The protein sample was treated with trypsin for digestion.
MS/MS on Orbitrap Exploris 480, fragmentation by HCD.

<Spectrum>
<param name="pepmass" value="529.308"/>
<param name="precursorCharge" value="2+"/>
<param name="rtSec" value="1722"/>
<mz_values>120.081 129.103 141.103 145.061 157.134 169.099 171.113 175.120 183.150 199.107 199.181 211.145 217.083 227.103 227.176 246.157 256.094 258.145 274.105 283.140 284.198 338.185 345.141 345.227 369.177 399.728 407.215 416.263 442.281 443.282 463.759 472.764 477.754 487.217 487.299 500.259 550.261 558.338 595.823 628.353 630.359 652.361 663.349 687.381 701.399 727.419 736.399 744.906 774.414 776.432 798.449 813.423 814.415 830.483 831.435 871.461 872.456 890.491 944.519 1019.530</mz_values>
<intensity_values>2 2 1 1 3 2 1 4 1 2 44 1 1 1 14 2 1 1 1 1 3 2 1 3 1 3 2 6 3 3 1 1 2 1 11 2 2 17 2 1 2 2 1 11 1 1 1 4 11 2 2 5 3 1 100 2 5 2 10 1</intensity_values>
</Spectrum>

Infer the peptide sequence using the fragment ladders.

The neutral mass of the precursor (m/z 529.308, 2+) is 1056.601 Da.

y series from the C-terminal end, starting value H2O + H+ (19.018):
y1 175.120: +156.102 = R
y2 246.157: +71.037 = A
y3 345.227: +99.070 = V
y4 416.263: +71.036 = A
y5 487.299: +71.036 = A
y6 558.338: +71.039 = A
y7 687.381: +129.043 = E
y8 774.414: +87.033 = S
y9 831.435: +57.021 = G
y10 944.519: +113.084 = L/I
Remainder from the last y ion to MH+: 113.09 = L/I

Starting from a proton (1.007), the b series reads from the N-terminus:
b2 227.176: +226.169 = a gap consistent with L/I + L/I
b3 284.198: +57.022 = G

Answer: the peptide is LLGSEAAAVAR, with calculated mass 1056.593 Da. The ladders do not distinguish L from I.

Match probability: 99%
Ions assigned: 145.061: int(GS), 171.113: int(LG), 175.120: y1, 199.181: a2, 217.083: int(SE), 227.176: b2, 246.157: y2, 256.094: int(GSE-18), 258.145: int(LGS), 274.105: int(GSE), 284.198: b3, 345.141: int(GSEA), 345.227: y3, 407.215: y9-18^2, 416.263: y4, 463.759: y10-18^2, 472.764: y10^2, 487.299: y5, 558.338: y6, 687.381: y7, 774.414: y8, 813.423: y9-18, 814.415: y9-17, 831.435: y9, 944.519: y10